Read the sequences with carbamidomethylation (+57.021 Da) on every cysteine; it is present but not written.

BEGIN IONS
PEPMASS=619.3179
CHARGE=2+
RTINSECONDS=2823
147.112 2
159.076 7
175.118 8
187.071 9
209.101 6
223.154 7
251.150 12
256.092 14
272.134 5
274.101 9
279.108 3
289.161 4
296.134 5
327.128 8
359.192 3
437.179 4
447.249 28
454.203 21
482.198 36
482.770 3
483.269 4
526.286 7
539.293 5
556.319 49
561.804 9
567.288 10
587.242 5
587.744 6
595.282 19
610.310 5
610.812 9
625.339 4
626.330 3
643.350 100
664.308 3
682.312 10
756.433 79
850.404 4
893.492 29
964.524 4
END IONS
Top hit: DASAHLSPAVNR, secure
Molecular formula: C51H84N18O18
Calculated monoisotopic mass: 1236.6211 Da
Precursor mass error: +0.1 ppm
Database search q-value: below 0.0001
Measured neutral mass: 1236.621 Da
Stretches of unproven order: P8-A9
Annotation: y(6) at 643.350 | y(7) at 756.433 | y(5) at 556.319 | b(5) at 482.198 | y(8) at 893.492 | y(8)(2+) at 447.249 | a(5) at 454.203 | b(6) at 595.282 | b(3)-H2O at 256.092 | int. HL at 251.150 | a(6) at 567.288 | b(7) at 682.312 | y(11)(2+) at 561.804 | b(3) at 274.101 | b(2) at 187.071 | y(1) at 175.118 | b(4)-H2O at 327.128 | int. HL-CO at 223.154 | y(10)(2+) at 526.286 | a(2) at 159.076 | int. AH at 209.101 | int. SAH at 296.134 | y(2)-NH3 at 272.134 | parent-H2O(2+) at 610.310 | y(5)-NH3 at 539.293 | b(9) at 850.404 | y(9)(2+) iso1 at 483.269 | y(6)-H2O at 625.339 | y(2) at 289.161 | y(9) at 964.524 | b(7)-H2O at 664.308 | y(9)(2+) at 482.770 | y(6)-NH3 at 626.330

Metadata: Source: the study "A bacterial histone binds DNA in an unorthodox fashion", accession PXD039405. The sample: organism: Bdellovibrio bacteriovorus; material: cells; extract: whole cell extract; method: Q Exactive, HCD, 120 min gradient. Peptides were produced with trypsin as the protease. Fragmentation was carried out by HCD.